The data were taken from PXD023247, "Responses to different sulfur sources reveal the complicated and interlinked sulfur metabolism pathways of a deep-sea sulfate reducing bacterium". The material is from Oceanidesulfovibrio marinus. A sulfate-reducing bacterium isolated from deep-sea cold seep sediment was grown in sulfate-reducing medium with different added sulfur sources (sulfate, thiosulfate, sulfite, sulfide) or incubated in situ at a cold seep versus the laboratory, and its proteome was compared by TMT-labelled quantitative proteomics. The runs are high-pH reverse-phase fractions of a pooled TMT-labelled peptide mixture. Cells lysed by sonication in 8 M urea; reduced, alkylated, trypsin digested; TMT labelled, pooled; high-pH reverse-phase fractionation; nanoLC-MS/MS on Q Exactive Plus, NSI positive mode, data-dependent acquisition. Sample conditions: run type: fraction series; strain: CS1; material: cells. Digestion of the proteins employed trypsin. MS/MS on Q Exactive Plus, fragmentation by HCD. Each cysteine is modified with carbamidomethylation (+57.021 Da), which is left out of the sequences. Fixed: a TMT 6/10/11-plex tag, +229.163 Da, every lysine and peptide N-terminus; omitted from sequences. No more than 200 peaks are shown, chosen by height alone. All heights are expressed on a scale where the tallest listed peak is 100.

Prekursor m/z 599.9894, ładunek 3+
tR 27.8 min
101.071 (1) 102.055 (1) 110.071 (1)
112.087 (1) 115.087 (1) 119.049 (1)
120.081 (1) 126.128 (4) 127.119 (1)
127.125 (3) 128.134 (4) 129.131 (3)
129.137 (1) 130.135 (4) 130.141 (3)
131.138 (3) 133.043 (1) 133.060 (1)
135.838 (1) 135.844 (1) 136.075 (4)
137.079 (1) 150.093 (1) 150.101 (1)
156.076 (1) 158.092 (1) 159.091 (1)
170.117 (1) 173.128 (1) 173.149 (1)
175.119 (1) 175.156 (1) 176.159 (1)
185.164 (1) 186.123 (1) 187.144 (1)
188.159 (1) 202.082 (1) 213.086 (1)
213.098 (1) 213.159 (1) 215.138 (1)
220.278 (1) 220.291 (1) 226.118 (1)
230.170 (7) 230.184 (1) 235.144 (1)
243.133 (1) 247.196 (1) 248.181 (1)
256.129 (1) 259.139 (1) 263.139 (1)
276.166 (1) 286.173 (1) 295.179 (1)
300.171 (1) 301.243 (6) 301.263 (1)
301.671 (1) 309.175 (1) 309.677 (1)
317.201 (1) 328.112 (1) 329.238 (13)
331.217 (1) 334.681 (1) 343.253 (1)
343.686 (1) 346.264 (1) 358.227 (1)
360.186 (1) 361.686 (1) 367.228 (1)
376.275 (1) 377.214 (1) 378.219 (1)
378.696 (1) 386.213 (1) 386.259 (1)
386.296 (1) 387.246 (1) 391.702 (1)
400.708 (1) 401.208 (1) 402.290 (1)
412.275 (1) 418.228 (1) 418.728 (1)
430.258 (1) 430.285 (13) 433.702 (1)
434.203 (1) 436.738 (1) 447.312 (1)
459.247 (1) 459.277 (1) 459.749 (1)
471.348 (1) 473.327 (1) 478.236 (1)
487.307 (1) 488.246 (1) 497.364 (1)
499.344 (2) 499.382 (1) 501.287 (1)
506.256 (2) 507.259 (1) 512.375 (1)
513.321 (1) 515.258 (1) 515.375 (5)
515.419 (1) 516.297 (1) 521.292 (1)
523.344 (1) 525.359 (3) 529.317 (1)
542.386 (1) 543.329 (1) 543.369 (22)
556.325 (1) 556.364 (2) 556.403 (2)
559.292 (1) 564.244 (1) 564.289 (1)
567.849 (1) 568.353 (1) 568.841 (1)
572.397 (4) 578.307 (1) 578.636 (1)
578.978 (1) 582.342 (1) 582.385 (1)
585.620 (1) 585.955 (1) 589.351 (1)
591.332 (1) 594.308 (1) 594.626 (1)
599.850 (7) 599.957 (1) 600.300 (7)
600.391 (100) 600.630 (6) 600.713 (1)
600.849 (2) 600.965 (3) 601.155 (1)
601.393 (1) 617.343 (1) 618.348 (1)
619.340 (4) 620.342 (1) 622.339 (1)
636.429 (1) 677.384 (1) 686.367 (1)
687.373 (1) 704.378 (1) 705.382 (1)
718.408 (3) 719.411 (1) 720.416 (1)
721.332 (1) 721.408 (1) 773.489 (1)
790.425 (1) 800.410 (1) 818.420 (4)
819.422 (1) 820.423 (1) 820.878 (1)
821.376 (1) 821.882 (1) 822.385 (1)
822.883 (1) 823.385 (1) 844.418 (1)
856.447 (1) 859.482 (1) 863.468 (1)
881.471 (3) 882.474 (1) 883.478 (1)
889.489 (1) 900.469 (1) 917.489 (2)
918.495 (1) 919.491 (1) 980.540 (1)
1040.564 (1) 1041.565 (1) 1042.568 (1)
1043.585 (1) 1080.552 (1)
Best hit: TQGTSNVYVLETTR, probability 99%
Molecular formula: C74[13C]4H129N20[15N]O27 | Theoretical neutral mass: 1796.9471 Da | Precursor mass error: -0.4 ppm | Explained intensity: 22% | Backbone bonds with an ion: 13 of 13 | Protein match: Uncharacterized protein (E8L03_19445, A0ABX6NJX2) | Location: 59-72 | Taxon: Oceanidesulfovibrio marinus | Residues whose order the peaks leave open: none
Labelled peaks: 175.119 (y1), 276.166 (y2), 377.214 (y3), 506.256 (y4), 619.340 (y5), 718.408 (y6), 881.471 (y7), 980.540 (y8), 331.217 (b1), 459.277 (b2), 516.297 (b3), 617.343 (b4), 704.378 (b5), 818.420 (b6), 917.489 (b7), 1080.552 (b8), 158.092 (y1-NH3), 259.139 (y2-NH3), 360.186 (y3-NH3), 488.246 (y4-H2O), 863.468 (y7-H2O), 686.367 (b5-H2O), 800.410 (b6-H2O), 900.469 (b7-NH3), 589.351 (a4), 790.425 (a6), 889.489 (a7), 594.308 (prec-NH3^3), 101.071 (imm Q), 102.055 (imm E), 112.087 (imm R-NH3), 136.075 (imm Y), 230.170 (cleaved tag), 126.128 (tag reporter), 127.119 (tag reporter), 127.125 (tag reporter), 128.134 (tag reporter), 129.131 (tag reporter), 129.137 (tag reporter), 130.135 (tag reporter), 130.141 (tag reporter), 131.138 (tag reporter), 137.079 (imm Y iso1), 378.219 (y3 iso1), 507.259 (y4 iso1), 618.348 (b4 iso1), 620.342 (y5 iso1), 687.373 (b5-H2O iso1), 705.382 (b5 iso1), 719.411 (y6 iso1), 720.416 (y6 iso2), 819.422 (b6 iso1), 820.423 (b6 iso2), 882.474 (y7 iso1), 883.478 (y7 iso2), 918.495 (b7 iso1), 919.491 (b7 iso2)